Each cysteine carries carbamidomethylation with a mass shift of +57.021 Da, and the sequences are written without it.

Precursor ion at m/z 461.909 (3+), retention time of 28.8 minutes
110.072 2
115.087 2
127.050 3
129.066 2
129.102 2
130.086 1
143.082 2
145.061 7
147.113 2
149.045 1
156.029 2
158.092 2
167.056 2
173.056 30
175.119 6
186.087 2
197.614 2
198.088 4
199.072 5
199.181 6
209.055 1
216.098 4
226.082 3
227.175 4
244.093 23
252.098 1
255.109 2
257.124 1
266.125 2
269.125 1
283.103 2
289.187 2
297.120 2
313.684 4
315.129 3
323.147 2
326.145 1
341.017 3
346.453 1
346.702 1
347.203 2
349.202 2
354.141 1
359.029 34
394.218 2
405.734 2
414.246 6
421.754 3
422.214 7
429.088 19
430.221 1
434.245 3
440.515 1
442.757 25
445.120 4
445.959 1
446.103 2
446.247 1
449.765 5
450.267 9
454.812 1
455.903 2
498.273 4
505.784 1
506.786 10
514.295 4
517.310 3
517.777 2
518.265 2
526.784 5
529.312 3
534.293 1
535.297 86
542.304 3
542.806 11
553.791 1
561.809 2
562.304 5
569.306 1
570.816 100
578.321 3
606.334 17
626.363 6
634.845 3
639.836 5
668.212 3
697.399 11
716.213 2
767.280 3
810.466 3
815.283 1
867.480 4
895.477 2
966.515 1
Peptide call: DGAAGQGPGRGLTAR, probability 99%
Modifications: none; Backbone bonds with an ion: 10 of 14; Protein: Putative uncharacterized protein LINC02875 (LINC02875, Q86X59); Location: 191-205; Order not fixed by the main ion series: P8-R10, G11-L12, T13-A14
Fragment assignments: int AA-CO = 115.087; int GA = 129.066; int AA = 143.082; a2 = 145.061; y1-NH3 = 158.092; b2 = 173.056; y1 = 175.119; int GQ = 186.087; a3 = 216.098; b3-H2O = 226.082; b3 = 244.093; int AGQ = 257.124; b4-H2O = 297.120; b4 = 315.129; y3 = 347.203; b5-H2O = 354.141; y8-NH3(2+) = 405.734; y8(2+) = 414.246; y9-NH3(2+) = 434.245; y9(2+) = 442.757; precursor-H2O(3+) = 455.903; y10-NH3(2+) = 498.273; y10(2+) = 506.786; y5 = 517.310; y11-NH3(2+) = 526.784; y11(2+) = 535.297; y12-H2O(2+) = 561.809; y12-NH3(2+) = 562.304; y12(2+) = 570.816; y13(2+) = 606.334; y14(2+) = 634.845; y8-NH3 = 810.466; y9-NH3 = 867.480

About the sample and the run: Sample from Homo sapiens. Proteins were digested with trypsin. Fragmentation by HCD.